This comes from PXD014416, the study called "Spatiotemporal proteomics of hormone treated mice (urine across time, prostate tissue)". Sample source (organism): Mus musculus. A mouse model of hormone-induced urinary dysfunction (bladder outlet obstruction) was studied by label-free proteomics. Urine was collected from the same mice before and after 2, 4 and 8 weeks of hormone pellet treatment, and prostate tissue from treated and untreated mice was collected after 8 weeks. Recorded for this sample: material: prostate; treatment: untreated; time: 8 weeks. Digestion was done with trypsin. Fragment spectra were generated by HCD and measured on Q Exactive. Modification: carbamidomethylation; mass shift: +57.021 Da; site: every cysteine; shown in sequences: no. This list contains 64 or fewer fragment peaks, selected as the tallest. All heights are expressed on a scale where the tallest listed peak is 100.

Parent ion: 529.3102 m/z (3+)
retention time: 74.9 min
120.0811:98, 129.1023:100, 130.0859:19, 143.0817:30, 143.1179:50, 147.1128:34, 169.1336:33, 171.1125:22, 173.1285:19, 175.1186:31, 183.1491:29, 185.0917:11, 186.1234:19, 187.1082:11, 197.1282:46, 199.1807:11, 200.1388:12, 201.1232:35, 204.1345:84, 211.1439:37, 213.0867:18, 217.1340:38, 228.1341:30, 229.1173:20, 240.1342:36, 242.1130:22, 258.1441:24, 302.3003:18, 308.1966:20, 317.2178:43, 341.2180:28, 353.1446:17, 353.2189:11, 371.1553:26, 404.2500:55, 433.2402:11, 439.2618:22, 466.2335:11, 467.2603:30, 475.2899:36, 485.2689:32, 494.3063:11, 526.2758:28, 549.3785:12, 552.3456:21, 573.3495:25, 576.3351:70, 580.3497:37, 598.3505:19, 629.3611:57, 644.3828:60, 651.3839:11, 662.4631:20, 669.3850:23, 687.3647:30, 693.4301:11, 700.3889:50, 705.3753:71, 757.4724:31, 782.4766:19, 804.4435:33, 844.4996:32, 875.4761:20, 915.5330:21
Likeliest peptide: EKNILIAVETASLGK
Confidence in the match: low
Other candidates: EKNILIAVETASIGK (low)
I/L variants: identical fragment masses.
What each peak is for the leading candidate:
y1-H2O: 129.1023
y2: 204.1345
y7: 705.3753
y6: 576.3351
y4: 404.2500
y3: 317.2178
b5-H2O: 580.3497
y5: 475.2899
b2-H2O: 240.1342
y1: 147.1128
y8: 804.4435
b4: 485.2689
y7-H2O: 687.3647
b4-H2O: 467.2603
internal NIL: 341.2180
b2: 258.1441
y9: 875.4761
b7: 782.4766
y1-NH3: 130.0859
b5: 598.3505
y2-H2O: 186.1234
y2-NH3: 187.1082
b6-H2O: 693.4301